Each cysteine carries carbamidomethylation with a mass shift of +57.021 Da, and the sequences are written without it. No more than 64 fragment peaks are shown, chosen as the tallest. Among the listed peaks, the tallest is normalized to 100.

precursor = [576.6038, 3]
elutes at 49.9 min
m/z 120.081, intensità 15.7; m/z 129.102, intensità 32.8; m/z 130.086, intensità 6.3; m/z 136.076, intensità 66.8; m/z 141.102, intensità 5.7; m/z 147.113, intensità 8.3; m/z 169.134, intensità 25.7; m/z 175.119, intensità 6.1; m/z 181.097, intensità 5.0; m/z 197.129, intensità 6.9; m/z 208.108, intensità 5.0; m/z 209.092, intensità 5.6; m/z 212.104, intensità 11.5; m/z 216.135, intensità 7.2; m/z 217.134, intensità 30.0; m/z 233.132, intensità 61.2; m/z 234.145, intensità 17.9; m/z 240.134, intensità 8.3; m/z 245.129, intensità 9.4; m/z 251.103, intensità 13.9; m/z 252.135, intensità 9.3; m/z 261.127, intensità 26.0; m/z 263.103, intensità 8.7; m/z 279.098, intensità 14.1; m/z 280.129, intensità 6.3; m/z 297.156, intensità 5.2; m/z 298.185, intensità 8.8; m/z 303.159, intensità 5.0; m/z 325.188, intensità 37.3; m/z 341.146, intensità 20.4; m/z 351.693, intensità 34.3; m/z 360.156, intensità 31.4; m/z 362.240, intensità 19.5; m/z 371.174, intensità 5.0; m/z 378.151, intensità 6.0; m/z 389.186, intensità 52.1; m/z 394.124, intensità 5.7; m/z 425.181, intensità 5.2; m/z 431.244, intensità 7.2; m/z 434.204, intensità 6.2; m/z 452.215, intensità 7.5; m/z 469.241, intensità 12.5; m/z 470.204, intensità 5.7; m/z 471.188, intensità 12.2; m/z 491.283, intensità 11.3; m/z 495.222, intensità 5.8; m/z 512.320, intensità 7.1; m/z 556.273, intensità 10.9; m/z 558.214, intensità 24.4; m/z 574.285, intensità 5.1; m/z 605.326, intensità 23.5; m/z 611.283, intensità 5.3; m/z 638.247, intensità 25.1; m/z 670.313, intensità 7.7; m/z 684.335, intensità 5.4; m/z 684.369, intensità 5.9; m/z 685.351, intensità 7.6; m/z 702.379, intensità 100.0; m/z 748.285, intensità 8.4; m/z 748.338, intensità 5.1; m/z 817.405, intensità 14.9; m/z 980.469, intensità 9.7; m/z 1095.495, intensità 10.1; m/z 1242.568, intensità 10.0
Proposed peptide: M[Oxidation]LQPFDYDPNEKSK
Probability: 99%
PTMs: oxidation on M1; Theoretical neutral mass: 1726.7872 Da; Precursor error: +1.3 ppm; Intensity explained: 80%; Cleavages seen: 12 of 13; Observed mass: 1726.790 Da; Residues the ladder does not order: M1-L2
Fragment assignments: 120.081 Imm-F | 129.102 y1-H2O | 130.086 y1-NH3 | 136.076 Imm-Y | 147.113 y1 | 197.129 b2-CH4SO | 212.104 int(PN) | 216.135 y2-H2O | 217.134 int(PF-CO) | 233.132 a2 | 234.145 y2 | 245.129 int(PF) | 251.103 int(DY-CO) | 261.127 b2 | 263.103 int(FD) | 279.098 int(DY) | 325.188 b3-CH4SO | 341.146 int(PNE) | 351.693 y6++ | 360.156 int(PFD) | 362.240 y3 | 371.174 b3-H2O | 389.186 b3 | 394.124 int(DYD) | 469.241 int(PNEK) | 491.283 y4 | 556.273 int(PNEKS) | 605.326 y5 | 638.247 int(PFDYD) | 670.313 y11++ | 684.335 b6-CH4SO | 684.369 y6-H2O | 685.351 y6-NH3 | 702.379 y6 | 748.338 b6 | 817.405 y7 | 980.469 y8 | 1095.495 y9 | 1242.568 y10

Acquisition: Organism: Homo sapiens. Recorded for this sample: clinical group: histologically normal; time: fetal; material: liver; extract: basic reversed-phase peptide fractionation; method: basic reversed-phase fractionation, LTQ Orbitrap Elite; fraction: 10. The spectra were recorded with HCD fragmentation.